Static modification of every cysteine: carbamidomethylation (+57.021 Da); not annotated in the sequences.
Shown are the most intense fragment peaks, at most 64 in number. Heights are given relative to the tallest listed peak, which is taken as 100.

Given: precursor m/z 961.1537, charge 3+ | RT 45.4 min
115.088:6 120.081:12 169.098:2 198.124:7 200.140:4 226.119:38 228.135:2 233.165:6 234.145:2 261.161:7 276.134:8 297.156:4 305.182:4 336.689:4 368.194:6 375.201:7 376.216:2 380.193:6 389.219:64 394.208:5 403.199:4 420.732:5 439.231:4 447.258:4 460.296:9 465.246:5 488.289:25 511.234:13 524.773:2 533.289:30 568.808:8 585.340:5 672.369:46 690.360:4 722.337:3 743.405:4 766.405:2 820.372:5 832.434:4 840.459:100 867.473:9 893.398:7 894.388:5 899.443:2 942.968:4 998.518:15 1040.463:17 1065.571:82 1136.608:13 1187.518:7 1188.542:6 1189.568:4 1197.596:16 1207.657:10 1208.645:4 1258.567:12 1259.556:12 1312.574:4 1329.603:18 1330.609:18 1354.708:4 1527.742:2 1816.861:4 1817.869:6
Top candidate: IFQVPPGQMPNGNFFAAPQPAPGAAAASK
How sure: 99%
Mods: none
Elemental formula: C132H197N35O36S
Theoretical neutral mass: 2880.4381 Da
Share of listed intensity explained: 79%
Cleavages seen: 17 of 28
Protein: DnaJ homolog subfamily C member 14 (DNAJC14, Q6Y2X3)
Residues: 650-678
Taxon: Homo sapiens
Measured neutral mass: 2880.439 Da
Stretches of unproven order: I1-F2, P6-Q8, P10-F14, P18-Q19, P22-A24, S28-K29
Fragment annotation:
115.088 6 none
120.081 12 imm(F)
169.098 2 int(AP)
198.124 7 int(PQ-CO)
200.140 4 int(QV-CO)
226.119 38 int(PQ)
228.135 2 int(QV)
233.165 6 a2
234.145 2 y2
261.161 7 b2
276.134 8 int(FQ)
297.156 4 int(APQ)
305.182 4 y3
336.689 4 y8++
368.194 6 int(AAPQ)
375.201 7 int(FQV)
376.216 2 y4
380.193 6 int(PPGQ)
389.219 64 b3
394.208 5 int(APQP)
403.199 4 none
420.732 5 y10++
439.231 4 int(PGAAAA)
447.258 4 y5
460.296 9 a4
465.246 5 int(PAPGAA)
488.289 25 b4
511.234 13 int(PPGQM)
524.773 2 y12-NH3++
533.289 30 y12++
568.808 8 y13++
585.340 5 b5
672.369 46 y8
690.360 4 none
722.337 3 none
743.405 4 y9
766.405 2 none
820.372 5 none
832.434 4 none
840.459 100 y10
867.473 9 b8
893.398 7 none
894.388 5 none
899.443 2 none
942.968 4 none
998.518 15 b9
1040.463 17 none
1065.571 82 y12
1136.608 13 y13
1187.518 7 none
1188.542 6 none
1189.568 4 none
1197.596 16 y25++
1207.657 10 y14
1208.645 4 none
1258.567 12 none
1259.556 12 none
1312.574 4 none
1329.603 18 none
1330.609 18 none
1354.708 4 y15
1527.742 2 b14
1816.861 4 none
1817.869 6 none

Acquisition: Sampled organism(s): Homo sapiens. Cleaved with trypsin. Method used for fragmentation: HCD.